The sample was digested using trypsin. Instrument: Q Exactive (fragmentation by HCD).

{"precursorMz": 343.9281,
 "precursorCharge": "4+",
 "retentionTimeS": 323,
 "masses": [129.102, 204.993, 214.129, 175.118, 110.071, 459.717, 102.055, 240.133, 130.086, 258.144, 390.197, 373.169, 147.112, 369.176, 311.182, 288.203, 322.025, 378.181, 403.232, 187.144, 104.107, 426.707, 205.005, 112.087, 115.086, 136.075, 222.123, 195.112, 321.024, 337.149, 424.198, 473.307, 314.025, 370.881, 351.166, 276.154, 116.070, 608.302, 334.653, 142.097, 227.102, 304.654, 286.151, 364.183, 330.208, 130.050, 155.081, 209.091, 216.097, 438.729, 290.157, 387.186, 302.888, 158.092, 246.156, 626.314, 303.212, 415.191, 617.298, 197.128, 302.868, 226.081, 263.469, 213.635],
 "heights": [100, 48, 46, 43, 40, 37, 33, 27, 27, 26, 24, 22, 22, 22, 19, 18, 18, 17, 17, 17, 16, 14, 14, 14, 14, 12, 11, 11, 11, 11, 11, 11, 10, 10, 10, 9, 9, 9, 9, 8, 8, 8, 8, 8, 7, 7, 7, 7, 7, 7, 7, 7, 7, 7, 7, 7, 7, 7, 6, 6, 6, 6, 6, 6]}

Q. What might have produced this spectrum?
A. EKEKEEPLNEK
Certainty: 99%

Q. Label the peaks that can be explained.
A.
y1-H2O	129.102
a1	102.055
b2-H2O	240.133
y1-NH3	130.086
b2	258.144
y3	390.197
y3-NH3	373.169
y1	147.112
b3-H2O	369.176
b6-H2O++	378.181
b7-H2O++	426.707
y2	276.154
b3	387.186
b5-H2O	626.314

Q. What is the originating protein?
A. Mitochondrial inner membrane m-AAA protease component AFG3L2 (Afg3l2, Q8JZQ2), residues 789 to 799.

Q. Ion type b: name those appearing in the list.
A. b2 and b3.

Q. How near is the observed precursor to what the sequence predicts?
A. Error in ppm: -3.5 (calculated m/z 343.9293).

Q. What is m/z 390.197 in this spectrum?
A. m/z 390.197 is assigned as y3, that is, the last 3 residues (NEK), charge 1+.